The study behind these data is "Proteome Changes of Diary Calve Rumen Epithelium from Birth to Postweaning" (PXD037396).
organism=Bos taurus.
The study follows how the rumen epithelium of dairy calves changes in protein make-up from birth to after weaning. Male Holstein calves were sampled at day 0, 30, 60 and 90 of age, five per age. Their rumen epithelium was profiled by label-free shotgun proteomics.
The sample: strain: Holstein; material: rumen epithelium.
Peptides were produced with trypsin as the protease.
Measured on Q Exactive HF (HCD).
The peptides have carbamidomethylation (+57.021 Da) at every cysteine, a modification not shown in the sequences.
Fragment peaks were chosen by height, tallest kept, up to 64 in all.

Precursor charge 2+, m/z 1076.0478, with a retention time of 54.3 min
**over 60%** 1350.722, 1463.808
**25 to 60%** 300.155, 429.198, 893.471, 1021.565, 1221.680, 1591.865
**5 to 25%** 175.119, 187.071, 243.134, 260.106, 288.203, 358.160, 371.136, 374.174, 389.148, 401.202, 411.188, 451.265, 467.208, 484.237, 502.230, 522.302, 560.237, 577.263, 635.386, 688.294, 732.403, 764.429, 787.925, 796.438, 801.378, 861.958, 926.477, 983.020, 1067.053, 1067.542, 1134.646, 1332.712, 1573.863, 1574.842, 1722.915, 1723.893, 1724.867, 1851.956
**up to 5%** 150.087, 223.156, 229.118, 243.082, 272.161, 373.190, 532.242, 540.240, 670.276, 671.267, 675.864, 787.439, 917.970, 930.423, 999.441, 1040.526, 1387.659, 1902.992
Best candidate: ADLEMQIESLKEELAYLR [99%]
Molecular formula: C94H155N23O32S | Error: -5.5 ppm | Matched intensity: 92% | Protein: Keratin, type I cytoskeletal 14 (KRT14, F1MC11) | Position in protein: 277-294 | Organism: Bos taurus | Residues the ladder does not order: none
Annotation:
y_1: 175.12
b_2: 187.07
int(DL): 229.12
int(LE): 243.13
int(MQ): 260.11
a_3: 272.16
y_2: 288.20
b_3: 300.16
int(DLE): 358.16
int(EMQ-H2O): 371.14
int(MQI): 373.19
int(LEM): 374.17
int(EMQ): 389.15
a_4: 401.20
b_4-H2O: 411.19
b_4: 429.20
y_3: 451.27
int(LEMQ): 502.23
y_4: 522.30
a_5: 532.24
b_5: 560.24
y_5: 635.39
b_6-NH3: 671.27
y_11++: 675.86
b_6: 688.29
y_12++: 732.40
y_6: 764.43
y_13-H2O++: 787.44
y_13-NH3++: 787.93
y_13++: 796.44
b_7: 801.38
y_14++: 861.96
y_7: 893.47
y_15-NH3++: 917.97
y_15++: 926.48
b_8: 930.42
y_16++: 983.02
b_9-H2O: 999.44
y_8: 1021.57
y_17++: 1040.53
parent-H2O++: 1067.05
parent-NH3++: 1067.54
y_9: 1134.65
y_10: 1221.68
y_11-H2O: 1332.71
y_11: 1350.72
y_12: 1463.81
y_13-H2O: 1573.86
y_13-NH3: 1574.84
y_13: 1591.87
y_14: 1722.92
y_15: 1851.96